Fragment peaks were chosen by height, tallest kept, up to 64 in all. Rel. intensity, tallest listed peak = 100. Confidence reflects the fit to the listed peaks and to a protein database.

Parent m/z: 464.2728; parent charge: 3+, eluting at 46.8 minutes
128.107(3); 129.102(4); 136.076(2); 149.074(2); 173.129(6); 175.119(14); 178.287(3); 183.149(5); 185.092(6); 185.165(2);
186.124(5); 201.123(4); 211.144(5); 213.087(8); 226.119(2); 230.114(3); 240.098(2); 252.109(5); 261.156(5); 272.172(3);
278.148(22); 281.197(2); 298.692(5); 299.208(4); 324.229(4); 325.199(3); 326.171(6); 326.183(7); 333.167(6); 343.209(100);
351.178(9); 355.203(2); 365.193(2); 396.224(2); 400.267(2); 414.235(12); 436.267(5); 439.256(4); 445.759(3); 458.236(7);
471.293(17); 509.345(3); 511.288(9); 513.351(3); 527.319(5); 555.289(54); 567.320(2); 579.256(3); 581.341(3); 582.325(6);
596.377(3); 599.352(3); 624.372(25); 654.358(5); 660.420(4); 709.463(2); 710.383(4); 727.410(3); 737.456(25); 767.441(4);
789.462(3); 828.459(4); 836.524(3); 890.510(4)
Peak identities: 175.119 y1+ +R; 343.209 y3+ +PA; 458.236 y4+ +D; 555.289 y5+ +P; 278.148 y5++; 654.358 y6+ +V; 767.441 y7+ +L; 186.124 b2+ +GK; 299.208 b3+ +I; 414.235 b4+ +D; 511.288 b5+ +P; 624.372 b6+ +I; 737.456 b7+ +L; 836.524 b8+ +V; 325.199 y3-H2O+; 326.183 y3-NH3+; 281.197 b3-H2O+; 396.224 b4-H2O+; 596.377 a6+; 709.463 a7+; 183.149 int(PI-CO); 185.092 int(DP-CO); 211.144 int(PI); 213.087 int(DP); 324.229 int(PIL); 326.171 int(IDP); 439.256 int(IDPI)
Shortlist: {"GKIDPILVPDPAR": "confident, 99%"}
Modifications: none
Theoretical neutral mass: 1389.7980 Da
Share of listed intensity explained: 70%
Protein's organism: Escherichia coli
Observed mass: 1389.797 Da

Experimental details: Species: Escherichia coli. Sample details: run type: fraction series; strain: K12; material: affinity pull-down eluate from cell lysate; genotype: SPA-tagged nusG; treatment: anti-FLAG pull-down, bait NusG; extract: sulfo-SDA crosslinked tryptic peptides, peptide size exclusion fraction; fraction: SEC fraction 10. Protease for the digest: trypsin. The data come from Orbitrap Fusion Lumos.